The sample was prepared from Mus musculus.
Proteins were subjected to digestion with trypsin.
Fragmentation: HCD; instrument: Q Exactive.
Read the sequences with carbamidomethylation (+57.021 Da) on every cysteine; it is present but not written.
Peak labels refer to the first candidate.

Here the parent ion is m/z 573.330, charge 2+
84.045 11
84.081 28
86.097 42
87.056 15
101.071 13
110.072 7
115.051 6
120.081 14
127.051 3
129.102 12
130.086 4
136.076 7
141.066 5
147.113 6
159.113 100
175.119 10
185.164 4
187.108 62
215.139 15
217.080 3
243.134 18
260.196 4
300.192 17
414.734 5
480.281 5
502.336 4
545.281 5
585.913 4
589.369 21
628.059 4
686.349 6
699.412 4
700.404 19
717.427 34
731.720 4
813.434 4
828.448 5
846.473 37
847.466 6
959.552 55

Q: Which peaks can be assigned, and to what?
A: 147.11 [y1], 260.20 [y2], 502.34 [y3], 589.37 [y4], 717.43 [y5], 846.47 [y6], 959.55 [y7], 480.28 [y7(2+)], 187.11 [b2], 300.19 [b3], 129.10 [y1-H2O], 130.09 [y1-NH3], 699.41 [y5-H2O], 700.40 [y5-NH3], 414.73 [y6-H2O(2+)], 159.11 [a2], 215.14 [internal LE-CO], 243.13 [internal LE], 84.05 [imm(E-H2O)], 84.08 [imm(K-NH3)], 86.10 [imm(L/I)], 101.07 [imm(Q)]

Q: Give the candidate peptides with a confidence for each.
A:
1) SVLEQSK(+114.04)LK - 0.99

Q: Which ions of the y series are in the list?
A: y1, y2, y3, y4, y5, y6 and y7.

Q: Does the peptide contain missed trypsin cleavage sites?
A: No.

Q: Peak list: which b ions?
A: b2 and b3.

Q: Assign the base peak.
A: m/z 159.113 represents a2, namely the first 2 residues (SV), charge 1+, minus CO.